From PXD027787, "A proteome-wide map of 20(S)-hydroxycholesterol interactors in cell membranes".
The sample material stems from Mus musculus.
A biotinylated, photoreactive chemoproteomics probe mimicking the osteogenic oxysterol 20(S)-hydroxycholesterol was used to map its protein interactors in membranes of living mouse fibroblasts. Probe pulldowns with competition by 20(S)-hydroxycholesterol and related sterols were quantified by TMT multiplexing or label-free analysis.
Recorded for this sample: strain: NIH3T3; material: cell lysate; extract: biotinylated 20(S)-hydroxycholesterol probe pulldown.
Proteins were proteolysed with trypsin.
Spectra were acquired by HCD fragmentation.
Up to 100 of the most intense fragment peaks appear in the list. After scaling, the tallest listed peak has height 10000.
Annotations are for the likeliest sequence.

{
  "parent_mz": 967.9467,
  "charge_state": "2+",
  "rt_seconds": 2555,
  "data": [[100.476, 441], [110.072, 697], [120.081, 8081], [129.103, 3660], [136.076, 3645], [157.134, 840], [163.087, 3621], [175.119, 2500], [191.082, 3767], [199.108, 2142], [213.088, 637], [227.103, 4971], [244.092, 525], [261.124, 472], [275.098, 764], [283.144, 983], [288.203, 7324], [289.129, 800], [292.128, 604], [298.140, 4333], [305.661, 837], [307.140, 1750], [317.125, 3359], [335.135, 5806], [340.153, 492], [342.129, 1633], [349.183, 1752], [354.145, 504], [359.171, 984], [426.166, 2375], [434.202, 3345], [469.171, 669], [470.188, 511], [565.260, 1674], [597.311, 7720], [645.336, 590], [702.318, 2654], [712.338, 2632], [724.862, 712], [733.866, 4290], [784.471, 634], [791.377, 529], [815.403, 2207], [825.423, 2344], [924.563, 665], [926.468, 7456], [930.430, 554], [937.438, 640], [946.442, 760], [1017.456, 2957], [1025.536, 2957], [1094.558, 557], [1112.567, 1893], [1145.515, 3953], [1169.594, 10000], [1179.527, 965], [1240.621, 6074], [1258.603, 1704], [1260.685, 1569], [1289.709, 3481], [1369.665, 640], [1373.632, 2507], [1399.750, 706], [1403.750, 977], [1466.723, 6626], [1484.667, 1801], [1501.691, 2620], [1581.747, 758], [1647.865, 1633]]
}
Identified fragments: 175.119 = y1, 288.203 = y2, 597.311 = y5, 712.338 = y6, 825.423 = y7, 926.468 = y8, 1025.536 = y9, 1112.567 = y10, 1169.594 = y11, 1240.621 = y12, 1369.665 = y13, 1466.723 = y14, 733.866 = y14++, 1581.747 = y15, 791.377 = y15++, 191.082 = b1, 354.145 = b2, 469.171 = b3, 1094.558 = y10-H2O, 724.862 = y14-H2O++, 163.087 = a1, 199.108 = int(PE-CO), 213.088 = int(DP), 227.103 = int(PE), 298.140 = int(PEA), 342.129 = int(DPE), 110.072 = Imm-H, 120.081 = Imm-F, 136.076 = Imm-Y
Peptide candidates:
1) (+43.01)-FYDPEAGSVTLDGHDLR - good, 90%
Mods: carbamylation on the N-terminus | Share of listed intensity explained: 60% | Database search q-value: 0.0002 | Residues the ladder does not order: G13-D15